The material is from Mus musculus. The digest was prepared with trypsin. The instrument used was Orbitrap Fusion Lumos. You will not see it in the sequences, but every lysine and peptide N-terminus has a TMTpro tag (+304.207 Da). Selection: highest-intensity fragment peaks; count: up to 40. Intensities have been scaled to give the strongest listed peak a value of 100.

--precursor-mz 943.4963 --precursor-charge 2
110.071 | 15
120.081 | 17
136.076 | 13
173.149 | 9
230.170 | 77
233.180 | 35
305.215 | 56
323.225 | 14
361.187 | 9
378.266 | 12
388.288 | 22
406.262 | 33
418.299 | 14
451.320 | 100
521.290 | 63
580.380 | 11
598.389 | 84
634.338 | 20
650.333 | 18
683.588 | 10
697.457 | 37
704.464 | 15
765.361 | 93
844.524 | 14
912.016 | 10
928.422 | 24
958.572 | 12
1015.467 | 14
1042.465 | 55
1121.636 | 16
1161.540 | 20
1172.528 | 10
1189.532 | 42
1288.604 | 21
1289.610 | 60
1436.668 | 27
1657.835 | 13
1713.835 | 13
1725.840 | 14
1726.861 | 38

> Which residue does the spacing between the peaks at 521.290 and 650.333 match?
The spacing comes out at 129.043. That corresponds to glutamate (E), residue mass 129.043.

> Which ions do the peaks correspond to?
451.32  y(1) +K
598.39  y(2) +F
697.46  y(3) +V
844.52  y(4) +F
958.57  y(5) +N
1121.64  y(6) +Y
406.26  b(1) +T
521.29  b(2) +D
650.33  b(3) +E
765.36  b(4) +D
928.42  b(5) +Y
1042.47  b(6) +N
1189.53  b(7) +F
1288.60  b(8) +V
580.38  y(2)-H2O
378.27  a(1)
1161.54  a(7)
361.19  int NFV
120.08  imm F
136.08  imm Y
305.22  tag ion

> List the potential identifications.
TDEDYNFVFK [99%]

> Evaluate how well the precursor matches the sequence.
The calculated m/z equals 943.4950; accordingly, the error equals +1.4 ppm.

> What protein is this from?
Ras-related protein Rab-25 (Rab25, Q9WTL2), residues 5 to 14.

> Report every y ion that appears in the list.
y1, y2, y3, y4, y5 and y6.

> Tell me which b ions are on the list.
b1, b2, b3, b4, b5, b6, b7 and b8.